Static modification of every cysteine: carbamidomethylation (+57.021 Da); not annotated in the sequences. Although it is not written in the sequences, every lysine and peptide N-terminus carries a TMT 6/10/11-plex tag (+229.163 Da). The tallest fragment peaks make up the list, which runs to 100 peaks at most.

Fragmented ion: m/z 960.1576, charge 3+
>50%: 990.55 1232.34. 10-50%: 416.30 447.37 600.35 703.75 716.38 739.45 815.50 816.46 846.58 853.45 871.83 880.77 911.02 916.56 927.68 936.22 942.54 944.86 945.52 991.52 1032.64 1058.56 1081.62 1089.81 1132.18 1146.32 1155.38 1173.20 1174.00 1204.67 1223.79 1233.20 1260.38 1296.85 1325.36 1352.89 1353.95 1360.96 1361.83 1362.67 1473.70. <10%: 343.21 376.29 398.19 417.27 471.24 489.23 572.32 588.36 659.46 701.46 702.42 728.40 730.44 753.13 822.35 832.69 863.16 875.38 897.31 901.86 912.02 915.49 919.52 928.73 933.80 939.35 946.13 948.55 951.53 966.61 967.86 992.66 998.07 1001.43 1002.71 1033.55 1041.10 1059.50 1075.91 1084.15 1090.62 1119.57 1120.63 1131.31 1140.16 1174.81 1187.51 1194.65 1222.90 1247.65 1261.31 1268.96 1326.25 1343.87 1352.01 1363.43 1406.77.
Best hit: LQEQFDEQSKENENIGDQLR
Reliability: 0.99
Modifications: only the fixed ones | Theoretical neutral mass: 2877.4510 Da | Matched intensity: 45% | Bond coverage: 15 of 19 | Taxon: Homo sapiens
Fragment matches: {"b1": 343.21, "y3": 416.30, "y3 isotope": 417.27, "b2": 471.24, "a3": 572.32, "y5": 588.36, "b3": 600.35, "y6": 701.46, "b4": 728.40, "y7": 815.50, "b10^2+": 846.58, "b5": 875.38, "y13^2+": 880.77, "b11^2+": 911.02, "y14-18^2+": 936.22, "y14^2+ or y8": 944.86, "b6": 990.55, "b6 isotope": 991.52, "y15^2+": 1002.71, "b13^2+": 1032.64, "y9": 1058.56, "y9 isotope": 1059.50, "b14^2+": 1089.81, "b7": 1119.57, "b7 isotope": 1120.63, "y17-18^2+": 1131.31, "y17^2+": 1140.16, "b15^2+": 1146.32, "y10": 1187.51, "y18^2+": 1204.67, "b17^2+": 1232.34, "b8": 1247.65, "y19^2+": 1268.96, "b19^2+": 1352.89}

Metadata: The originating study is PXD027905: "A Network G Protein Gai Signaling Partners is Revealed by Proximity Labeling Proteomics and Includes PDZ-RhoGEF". The sample originates from Homo sapiens. The study used BioID2 proximity labeling in intact cells to find proteins that selectively interact with the GTP-bound (active) form of Gαi1. Biotinylated proteins from cells expressing BioID2-tagged Gαi1 constructs, including a constitutively active mutant, were compared by TMT 10-plex quantitative proteomics. All conditions are multiplexed in one pooled, fractionated sample. Proteins were proteolysed with trypsin. MS instrument: Orbitrap Fusion | fragmentation: CID. Expect fragment mass errors of up to 0.5 m/z.